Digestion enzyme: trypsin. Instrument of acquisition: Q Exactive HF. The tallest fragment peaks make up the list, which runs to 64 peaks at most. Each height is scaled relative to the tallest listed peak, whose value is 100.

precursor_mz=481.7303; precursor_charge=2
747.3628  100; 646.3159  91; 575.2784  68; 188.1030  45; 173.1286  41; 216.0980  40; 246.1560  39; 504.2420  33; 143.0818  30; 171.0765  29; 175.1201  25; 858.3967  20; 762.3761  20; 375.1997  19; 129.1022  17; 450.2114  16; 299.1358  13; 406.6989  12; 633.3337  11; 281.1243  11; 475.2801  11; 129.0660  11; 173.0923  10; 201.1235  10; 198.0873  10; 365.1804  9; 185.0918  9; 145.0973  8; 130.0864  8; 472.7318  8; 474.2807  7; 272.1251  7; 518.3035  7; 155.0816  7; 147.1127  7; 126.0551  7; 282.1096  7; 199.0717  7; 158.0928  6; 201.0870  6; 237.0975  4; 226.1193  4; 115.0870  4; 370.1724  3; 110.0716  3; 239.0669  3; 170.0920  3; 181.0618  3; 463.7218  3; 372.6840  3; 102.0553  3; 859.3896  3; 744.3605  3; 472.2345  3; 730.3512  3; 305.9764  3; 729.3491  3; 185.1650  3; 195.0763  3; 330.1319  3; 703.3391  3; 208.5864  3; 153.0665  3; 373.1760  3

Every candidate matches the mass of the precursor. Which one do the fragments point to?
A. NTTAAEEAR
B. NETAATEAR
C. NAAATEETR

NTTAAEEAR, candidate A. Counting the matched b and y ions gives 8 for A, 3 for B and 1 for C.

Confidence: 0.99
Assignments: 175.1201 y1, 246.1560 y2, 375.1997 y3, 504.2420 y4, 575.2784 y5, 646.3159 y6, 747.3628 y7, 216.0980 b2, 158.0928 y1-NH3, 729.3491 y7-H2O, 365.1804 y7-H2O 2+, 198.0873 b2-H2O, 199.0717 b2-NH3, 299.1358 b3-H2O, 370.1724 b4-H2O, 188.1030 a2, 115.0870 internal-AA-CO, 143.0818 internal-AA, 145.0973 internal-TA-CO, 155.0816 internal-TA-H2O, 173.0923 internal-TA, 201.0870 internal-AE, 272.1251 internal-AAE, 330.1319 internal-AEE, 102.0553 immonium E